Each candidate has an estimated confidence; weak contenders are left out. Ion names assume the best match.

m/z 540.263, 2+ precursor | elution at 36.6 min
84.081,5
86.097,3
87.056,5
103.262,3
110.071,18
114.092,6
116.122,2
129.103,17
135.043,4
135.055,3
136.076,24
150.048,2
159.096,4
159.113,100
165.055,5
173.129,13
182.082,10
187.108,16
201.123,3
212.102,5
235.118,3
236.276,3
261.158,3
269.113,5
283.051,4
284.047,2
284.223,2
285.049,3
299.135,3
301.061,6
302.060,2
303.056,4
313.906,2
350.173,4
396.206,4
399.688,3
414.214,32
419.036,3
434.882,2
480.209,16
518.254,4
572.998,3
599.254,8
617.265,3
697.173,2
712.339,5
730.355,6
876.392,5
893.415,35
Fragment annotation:
ion	m/z
y(1)+	182.082
y(2)+	269.113
y(4)+	480.209
y(5)+	617.265
y(6)+	730.355
y(7)+	893.415
b(2)+	187.108
b(3)+	350.173
y(5)-H2O+	599.254
y(6)-H2O+	712.339
y(7)-NH3+	876.392
a(2)+	159.113
int. PN	212.102
int. HP	235.118
int. PNS	299.135
int. YLH	414.214
Imm-L/I	86.097
Imm-N	87.056
Imm-H	110.071
Imm-Y	136.076
Assignment: SVYLHPNSY (99%)
Elemental formula: C50H70N12O15 | Backbone bonds with an ion: 6 of 8 | Protein: Protein deacetylase HDAC6 (HDAC6, Q9UBN7) | Organism: Homo sapiens | Order not shown by the fragments: S1-V2, P6-N7

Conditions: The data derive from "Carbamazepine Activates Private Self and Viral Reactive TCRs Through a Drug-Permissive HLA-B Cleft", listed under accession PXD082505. Source species: Homo sapiens. Cells lysed; HLA class I peptides immunoprecipitated with W6/32 on protein A resin, acid-eluted, C18 StageTip step-fractionated and pooled; nanoLC C18 on Orbitrap Fusion, DDA with HCD (MS1 60k, MS2 15k). Recorded for this sample: strain: 721.221 B-lymphoblastoid cell line (monoallelic HLA); material: cells; genotype: HLA-B*15:02; treatment: no drug; extract: HLA class I-bound peptides (W6/32 immunoprecipitation, acid elution). Protease digestion: not performed. For these measurements the instrument was Orbitrap Fusion and fragmentation was done by HCD.